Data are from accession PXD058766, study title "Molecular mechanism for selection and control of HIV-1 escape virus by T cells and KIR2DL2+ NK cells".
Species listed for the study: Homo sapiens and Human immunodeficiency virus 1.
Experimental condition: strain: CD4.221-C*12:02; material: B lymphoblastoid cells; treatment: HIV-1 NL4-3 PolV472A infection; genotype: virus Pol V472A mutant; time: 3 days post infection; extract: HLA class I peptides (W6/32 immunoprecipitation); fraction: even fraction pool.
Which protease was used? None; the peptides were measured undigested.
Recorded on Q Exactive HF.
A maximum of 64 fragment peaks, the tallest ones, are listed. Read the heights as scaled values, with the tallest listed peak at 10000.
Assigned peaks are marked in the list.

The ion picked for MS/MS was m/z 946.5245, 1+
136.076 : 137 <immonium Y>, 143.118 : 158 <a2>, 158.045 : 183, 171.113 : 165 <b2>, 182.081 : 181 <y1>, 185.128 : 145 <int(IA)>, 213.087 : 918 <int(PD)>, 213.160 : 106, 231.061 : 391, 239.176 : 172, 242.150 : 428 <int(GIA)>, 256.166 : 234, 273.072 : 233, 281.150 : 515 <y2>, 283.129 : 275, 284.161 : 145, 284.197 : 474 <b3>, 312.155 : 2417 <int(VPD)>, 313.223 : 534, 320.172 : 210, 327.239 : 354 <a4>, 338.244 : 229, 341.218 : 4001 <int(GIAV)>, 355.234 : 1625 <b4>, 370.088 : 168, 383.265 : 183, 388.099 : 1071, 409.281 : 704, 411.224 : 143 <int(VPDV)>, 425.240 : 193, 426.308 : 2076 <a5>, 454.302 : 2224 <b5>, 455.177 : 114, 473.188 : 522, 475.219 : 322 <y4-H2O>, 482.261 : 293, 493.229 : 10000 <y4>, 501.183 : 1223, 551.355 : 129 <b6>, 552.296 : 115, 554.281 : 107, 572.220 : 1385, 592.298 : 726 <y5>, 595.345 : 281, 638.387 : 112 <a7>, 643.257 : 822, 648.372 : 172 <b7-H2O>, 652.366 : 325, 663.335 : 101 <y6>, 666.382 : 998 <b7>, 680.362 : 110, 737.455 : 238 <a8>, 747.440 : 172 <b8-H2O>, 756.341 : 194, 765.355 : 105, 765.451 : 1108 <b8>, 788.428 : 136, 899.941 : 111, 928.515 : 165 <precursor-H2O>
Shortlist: {"IGIAVPDVY": "99%"}
Calculated mass: 945.5171 Da | Intensity explained: 74% | Protein match: Lactoylglutathione lyase (GLO1, Q04760) | Location: 128-136 | Taxon: Homo sapiens | Measured neutral mass: 945.517 Da